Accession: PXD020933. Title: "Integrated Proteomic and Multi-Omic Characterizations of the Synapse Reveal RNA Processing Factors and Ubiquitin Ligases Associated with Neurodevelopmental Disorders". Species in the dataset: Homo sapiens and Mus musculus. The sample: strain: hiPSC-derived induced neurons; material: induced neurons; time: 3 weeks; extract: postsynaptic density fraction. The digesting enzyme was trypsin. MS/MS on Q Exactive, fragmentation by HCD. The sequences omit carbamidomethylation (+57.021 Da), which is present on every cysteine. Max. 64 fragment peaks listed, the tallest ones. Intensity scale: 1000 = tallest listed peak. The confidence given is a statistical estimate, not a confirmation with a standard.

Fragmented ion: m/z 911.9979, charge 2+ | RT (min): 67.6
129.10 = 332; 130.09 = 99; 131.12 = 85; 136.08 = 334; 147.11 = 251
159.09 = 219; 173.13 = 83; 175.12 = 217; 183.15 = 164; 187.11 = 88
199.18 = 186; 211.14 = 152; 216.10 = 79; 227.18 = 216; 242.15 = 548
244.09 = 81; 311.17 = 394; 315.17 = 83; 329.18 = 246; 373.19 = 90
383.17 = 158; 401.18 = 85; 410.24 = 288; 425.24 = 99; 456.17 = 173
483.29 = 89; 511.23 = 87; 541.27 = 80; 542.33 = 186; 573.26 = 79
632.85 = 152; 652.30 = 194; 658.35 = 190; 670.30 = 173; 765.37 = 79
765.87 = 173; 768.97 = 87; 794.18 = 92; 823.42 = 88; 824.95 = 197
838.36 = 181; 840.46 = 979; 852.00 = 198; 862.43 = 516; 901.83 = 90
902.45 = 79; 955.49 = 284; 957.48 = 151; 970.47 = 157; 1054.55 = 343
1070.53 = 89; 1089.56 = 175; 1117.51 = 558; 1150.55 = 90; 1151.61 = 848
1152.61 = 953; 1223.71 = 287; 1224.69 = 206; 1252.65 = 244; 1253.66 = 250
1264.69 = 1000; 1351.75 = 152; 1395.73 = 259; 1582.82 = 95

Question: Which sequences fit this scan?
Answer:
  LQSVMPLVDPNSPINAK 0.90

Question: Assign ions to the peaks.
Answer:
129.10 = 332 y1-18; 130.09 = 99 y1-17; 131.12 = 85 ?; 136.08 = 334 ?; 147.11 = 251 y1
159.09 = 219 ?; 173.13 = 83 ?; 175.12 = 217 ?; 183.15 = 164 ?; 187.11 = 88 ?
199.18 = 186 ?; 211.14 = 152 ?; 216.10 = 79 ?; 227.18 = 216 ?; 242.15 = 548 b2
244.09 = 81 ?; 311.17 = 394 b3-18; 315.17 = 83 y3-17; 329.18 = 246 b3; 373.19 = 90 ?
383.17 = 158 ?; 401.18 = 85 ?; 410.24 = 288 b4-18; 425.24 = 99 internal PLVD; 456.17 = 173 ?
483.29 = 89 ?; 511.23 = 87 ?; 541.27 = 80 ?; 542.33 = 186 y5; 573.26 = 79 ?
632.85 = 152 y12(2+); 652.30 = 194 ?; 658.35 = 190 ?; 670.30 = 173 ?; 765.37 = 79 ?
765.87 = 173 ?; 768.97 = 87 ?; 794.18 = 92 ?; 823.42 = 88 ?; 824.95 = 197 ?
838.36 = 181 ?; 840.46 = 979 y8; 852.00 = 198 ?; 862.43 = 516 ?; 901.83 = 90 ?
902.45 = 79 ?; 955.49 = 284 y9; 957.48 = 151 ?; 970.47 = 157 ?; 1054.55 = 343 y10
1070.53 = 89 ?; 1089.56 = 175 ?; 1117.51 = 558 ?; 1150.55 = 90 ?; 1151.61 = 848 ?
1152.61 = 953 ?; 1223.71 = 287 ?; 1224.69 = 206 ?; 1252.65 = 244 ?; 1253.66 = 250 ?
1264.69 = 1000 y12; 1351.75 = 152 ?; 1395.73 = 259 y13; 1582.82 = 95 ?